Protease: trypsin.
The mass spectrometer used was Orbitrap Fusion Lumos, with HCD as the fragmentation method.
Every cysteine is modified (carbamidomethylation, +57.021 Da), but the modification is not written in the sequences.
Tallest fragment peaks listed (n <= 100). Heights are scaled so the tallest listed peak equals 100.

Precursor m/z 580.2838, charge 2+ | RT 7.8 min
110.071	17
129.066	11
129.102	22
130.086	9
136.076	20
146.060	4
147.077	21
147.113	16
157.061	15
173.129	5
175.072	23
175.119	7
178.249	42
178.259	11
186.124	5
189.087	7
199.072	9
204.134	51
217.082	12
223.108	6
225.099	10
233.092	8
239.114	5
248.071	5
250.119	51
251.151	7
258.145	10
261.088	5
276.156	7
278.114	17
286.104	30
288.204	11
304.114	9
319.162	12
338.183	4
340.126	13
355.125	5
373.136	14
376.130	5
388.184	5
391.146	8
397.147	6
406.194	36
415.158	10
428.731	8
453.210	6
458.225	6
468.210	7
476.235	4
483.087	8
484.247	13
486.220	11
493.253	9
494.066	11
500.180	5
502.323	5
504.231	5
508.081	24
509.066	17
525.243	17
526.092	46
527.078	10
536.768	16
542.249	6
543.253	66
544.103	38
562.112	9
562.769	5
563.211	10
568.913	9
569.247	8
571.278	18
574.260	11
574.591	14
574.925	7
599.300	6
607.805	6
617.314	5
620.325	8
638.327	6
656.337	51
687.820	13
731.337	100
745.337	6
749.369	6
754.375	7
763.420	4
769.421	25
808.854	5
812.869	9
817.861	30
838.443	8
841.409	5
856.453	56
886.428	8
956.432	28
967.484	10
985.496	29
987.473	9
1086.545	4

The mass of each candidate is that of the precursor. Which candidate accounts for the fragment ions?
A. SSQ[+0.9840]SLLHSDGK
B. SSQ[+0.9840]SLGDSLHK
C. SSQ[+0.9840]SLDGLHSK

Answer: A, SSQ[+0.9840]SLLHSDGK. For the b and y ions, the match counts are 20 for A, 12 for B and 12 for C.

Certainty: 99%
Fragment annotation: imm(H) = 110.07 | y1-H2O+ = 129.10 | y1-NH3+ = 130.09 | a2+ = 147.08 | y1+ = 147.11 | b2-H2O+ = 157.06 | b2+ = 175.07 | y2-H2O+ = 186.12 | internal-SQ[+0.9840]-CO = 189.09 | internal-SQ[+0.9840]-H2O = 199.07 | y2+ = 204.13 | internal-SQ[+0.9840] = 217.08 | internal-HS = 225.10 | internal-LH = 251.15 | b3-H2O+ = 286.10 | b3+ = 304.11 | y3+ = 319.16 | internal-LHS = 338.18 | internal-HSD = 340.13 | b4-H2O+ = 373.14 | y4-H2O+ = 388.18 | b4+ = 391.15 | internal-HSDG = 397.15 | y4+ = 406.19 | y8++ = 428.73 | internal-LHSD = 453.21 | a5+ = 476.24 | y9-H2O++ = 484.25 | b5-H2O+ = 486.22 | y9++ = 493.25 | b5+ = 504.23 | y5-H2O+ = 525.24 | y10++ = 536.77 | y5+ = 543.25 | p-H2O++ = 571.28 | b6-H2O+ = 599.30 | b6+ = 617.31 | y6-H2O+ = 638.33 | y6+ = 656.34 | b7+ = 754.38 | y7+ = 769.42 | y8-H2O+ = 838.44 | b8+ = 841.41 | y8+ = 856.45 | b9+ = 956.43 | y9-H2O+ = 967.48 | y9+ = 985.50